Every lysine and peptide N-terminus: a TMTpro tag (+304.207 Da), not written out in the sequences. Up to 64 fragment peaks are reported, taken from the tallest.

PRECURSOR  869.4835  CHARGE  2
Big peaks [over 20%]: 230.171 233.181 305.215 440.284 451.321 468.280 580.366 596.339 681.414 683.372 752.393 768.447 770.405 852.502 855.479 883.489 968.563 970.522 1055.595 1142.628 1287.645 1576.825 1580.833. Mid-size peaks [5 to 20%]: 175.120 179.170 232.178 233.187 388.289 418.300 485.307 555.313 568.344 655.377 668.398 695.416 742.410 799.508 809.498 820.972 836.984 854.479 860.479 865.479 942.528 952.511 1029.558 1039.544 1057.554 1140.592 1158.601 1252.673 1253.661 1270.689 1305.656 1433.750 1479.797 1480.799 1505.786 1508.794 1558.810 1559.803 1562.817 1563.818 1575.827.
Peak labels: 451.321 is y1 +K, 580.366 is y2 +E, 681.414 is y3 +T, 768.447 is y4 +S, 855.479 is y5 +S, 968.563 is y6 +L, 1055.595 is y7 +S, 1142.628 is y8 +S, 1270.689 is y9 +Q, 468.280 is b1 +Y, 596.339 is b2 +Q, 683.372 is b3 +S, 770.405 is b4 +S, 883.489 is b5 +L, 970.522 is b6 +S, 1057.554 is b7 +S, 1158.601 is b8 +T, 1287.645 is b9 +E, 1252.673 is y9-H2O, 1253.661 is y9-NH3, 752.393 is b4-H2O, 865.479 is b5-H2O, 952.511 is b6-H2O, 1039.544 is b7-H2O, 1140.592 is b8-H2O, 440.284 is a1, 568.344 is a2, 655.377 is a3, 742.410 is a4, 942.528 is a6, 1029.558 is a7, 860.479 is parent-H2O 2+, 305.215 is tag ion
Top hit: YQSSLSSTEK (confident, 99%)
Modifications: only the fixed ones
Calculated monoisotopic mass: 1736.9442 Da
Mass error: +4.8 ppm
Cleavages seen: 9 of 9
Protein: Endoplasmic reticulum aminopeptidase 1 (Erap1, Q9EQH2)
Organism: Mus musculus

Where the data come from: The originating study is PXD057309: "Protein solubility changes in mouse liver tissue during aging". In terms of species, the sample is from Mus musculus. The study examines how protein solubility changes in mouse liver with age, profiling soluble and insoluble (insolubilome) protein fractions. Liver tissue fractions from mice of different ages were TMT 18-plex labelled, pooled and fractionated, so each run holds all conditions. Recorded for this sample: run type: fraction series; material: liver; fraction: 40. Protein cleavage by trypsin. Which instrument and fragmentation? Orbitrap Exploris 480 and HCD.